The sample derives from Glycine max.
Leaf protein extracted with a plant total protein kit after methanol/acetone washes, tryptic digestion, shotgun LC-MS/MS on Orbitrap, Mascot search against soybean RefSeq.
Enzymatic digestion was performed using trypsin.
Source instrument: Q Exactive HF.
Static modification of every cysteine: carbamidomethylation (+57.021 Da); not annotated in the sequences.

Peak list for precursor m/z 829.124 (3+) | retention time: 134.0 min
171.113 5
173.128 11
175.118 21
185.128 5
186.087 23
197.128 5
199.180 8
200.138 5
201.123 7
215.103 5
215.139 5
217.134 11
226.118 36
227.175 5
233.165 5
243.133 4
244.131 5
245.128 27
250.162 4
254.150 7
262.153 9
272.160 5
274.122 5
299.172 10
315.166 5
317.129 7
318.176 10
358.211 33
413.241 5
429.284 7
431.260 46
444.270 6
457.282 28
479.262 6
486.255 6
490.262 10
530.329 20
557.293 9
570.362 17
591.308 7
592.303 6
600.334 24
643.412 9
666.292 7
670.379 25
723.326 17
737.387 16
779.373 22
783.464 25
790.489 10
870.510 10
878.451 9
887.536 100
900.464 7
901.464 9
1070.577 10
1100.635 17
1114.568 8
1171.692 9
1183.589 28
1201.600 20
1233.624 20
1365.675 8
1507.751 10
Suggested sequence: KELDALLSDESLANVPFLVLGNK (near certain, 99%)
Formula: C112H185N27O36
Monoisotopic mass: 2484.3476 Da
Intensity explained: 67%
Cleavages seen: 15 of 22
Observed mass: 2484.350 Da
Peak annotations:
171.113 5 internal LG
173.128 11 internal LS-CO
175.118 21 none
185.128 5 internal AL
186.087 23 internal AN
197.128 5 internal VP
199.180 8 internal LL-CO
200.138 5 none
201.123 7 internal LS
215.103 5 none
215.139 5 internal EL-CO
217.134 11 internal PF-CO
226.118 36 none
227.175 5 internal LL
233.165 5 none
243.133 4 internal EL
244.131 5 y2-NH3+
245.128 27 internal PF
250.162 4 none
254.150 7 internal SLA-H2O
262.153 9 none
272.160 5 internal SLA
274.122 5 none
299.172 10 internal LAN
315.166 5 none
317.129 7 none
318.176 10 y3+
358.211 33 internal PFL
413.241 5 internal LDAL
429.284 7 none
431.260 46 y4+
444.270 6 y8++
457.282 28 internal VPFL
479.262 6 none
486.255 6 b4+
490.262 10 none
530.329 20 y5+
557.293 9 b5+
570.362 17 internal PFLVL
591.308 7 none
592.303 6 b11-H2O++
600.334 24 none
643.412 9 y6+
666.292 7 none
670.379 25 b6+
723.326 17 none
737.387 16 none
779.373 22 none
783.464 25 b7+
790.489 10 y7+
870.510 10 b8+
878.451 9 none
887.536 100 y8+
900.464 7 none
901.464 9 none
1070.577 10 none
1100.635 17 y10+
1114.568 8 b10+
1171.692 9 y11+
1183.589 28 b11-H2O+
1201.600 20 b11+
1233.624 20 none
1365.675 8 none
1507.751 10 none